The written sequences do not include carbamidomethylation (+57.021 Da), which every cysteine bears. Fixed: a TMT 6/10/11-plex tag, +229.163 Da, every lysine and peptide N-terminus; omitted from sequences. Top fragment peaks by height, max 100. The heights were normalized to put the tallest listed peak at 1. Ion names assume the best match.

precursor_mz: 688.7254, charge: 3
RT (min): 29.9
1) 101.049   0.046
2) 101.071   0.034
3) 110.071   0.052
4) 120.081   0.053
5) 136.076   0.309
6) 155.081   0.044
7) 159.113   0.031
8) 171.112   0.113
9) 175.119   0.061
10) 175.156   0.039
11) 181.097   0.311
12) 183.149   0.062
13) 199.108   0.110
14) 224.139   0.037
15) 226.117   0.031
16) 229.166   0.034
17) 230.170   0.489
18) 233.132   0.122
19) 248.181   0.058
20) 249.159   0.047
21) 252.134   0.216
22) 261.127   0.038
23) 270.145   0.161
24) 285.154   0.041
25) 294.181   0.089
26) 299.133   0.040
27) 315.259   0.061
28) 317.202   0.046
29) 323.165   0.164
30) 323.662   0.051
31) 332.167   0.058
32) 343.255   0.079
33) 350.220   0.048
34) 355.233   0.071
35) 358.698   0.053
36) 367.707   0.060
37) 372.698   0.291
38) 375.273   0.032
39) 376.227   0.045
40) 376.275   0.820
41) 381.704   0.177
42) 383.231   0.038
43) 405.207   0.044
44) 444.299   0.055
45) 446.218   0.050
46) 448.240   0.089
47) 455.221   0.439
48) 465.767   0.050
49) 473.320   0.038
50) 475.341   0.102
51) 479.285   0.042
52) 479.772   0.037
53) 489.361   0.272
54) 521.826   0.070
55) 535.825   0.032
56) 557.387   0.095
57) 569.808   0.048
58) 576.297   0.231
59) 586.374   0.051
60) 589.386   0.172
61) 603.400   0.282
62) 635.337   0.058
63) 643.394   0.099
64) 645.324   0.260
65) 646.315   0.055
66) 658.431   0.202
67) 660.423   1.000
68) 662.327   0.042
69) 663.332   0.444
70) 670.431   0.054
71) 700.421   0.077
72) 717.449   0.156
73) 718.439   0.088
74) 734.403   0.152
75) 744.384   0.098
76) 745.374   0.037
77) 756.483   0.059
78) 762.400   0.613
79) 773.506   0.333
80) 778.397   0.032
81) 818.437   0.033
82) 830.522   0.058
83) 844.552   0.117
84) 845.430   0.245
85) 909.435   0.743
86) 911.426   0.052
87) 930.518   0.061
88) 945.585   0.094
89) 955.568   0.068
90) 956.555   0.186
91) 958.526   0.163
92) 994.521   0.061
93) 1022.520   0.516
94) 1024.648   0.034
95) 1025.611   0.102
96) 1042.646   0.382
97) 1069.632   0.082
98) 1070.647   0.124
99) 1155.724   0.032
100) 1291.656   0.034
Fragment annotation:
376.275: y1 +K
489.361: y2 +L
603.400: y3 +N
660.423: y4 +G
773.506: y5 +L
844.552: y6 +A
945.585: y7 +T
1042.646: y8 +P
521.826: y8 2+
1155.724: y9 +L
317.202: b1 +S
448.240: b2 +M
576.297: b3 +Q
663.332: b4 +S
762.400: b5 +V
909.435: b6 +M(ox)
1022.520: b7 +L
1291.656: b10 +PTA
586.374: y3-NH3
643.394: y4-NH3
756.483: y5-NH3
1025.611: y8-NH3
645.324: b4-H2O
744.384: b5-H2O
745.374: b5-NH3
958.526: b7-CH4SO
635.337: a4
734.403: a5
994.521: a7
171.112: LG internal
181.097: PT-H2O internal
199.108: PT internal
233.132: M(ox)L-CO internal
252.134: PTA-H2O internal
261.127: M(ox)L internal
270.145: PTA internal
285.154: LGN internal
383.231: LPTA internal
101.071: immonium Q
230.170: cleaved tag
Likeliest peptide: SMQSVM(ox)LPTALGNLK (prob. 0.99)
PTMs: oxidation on M6; Chemical formula: C84[13C]8H160N20[15N]2O26S2; Theoretical neutral mass: 2063.1525 Da; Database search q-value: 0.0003; From protein: Desmoglein 2 (DSG2, A0A8V0XGN8); Organism: Gallus gallus

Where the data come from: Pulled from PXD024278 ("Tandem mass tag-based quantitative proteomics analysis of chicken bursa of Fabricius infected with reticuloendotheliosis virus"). Taxonomy: Gallus gallus. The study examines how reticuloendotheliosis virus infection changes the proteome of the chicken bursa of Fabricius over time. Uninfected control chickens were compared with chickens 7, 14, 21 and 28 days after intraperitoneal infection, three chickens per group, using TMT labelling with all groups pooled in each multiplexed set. Sample conditions: strain: specific-pathogen-free chicken; material: bursa of Fabricius; fraction: 8. Proteolytic enzyme: trypsin. Fragment spectra were generated by HCD and measured on Q Exactive Plus.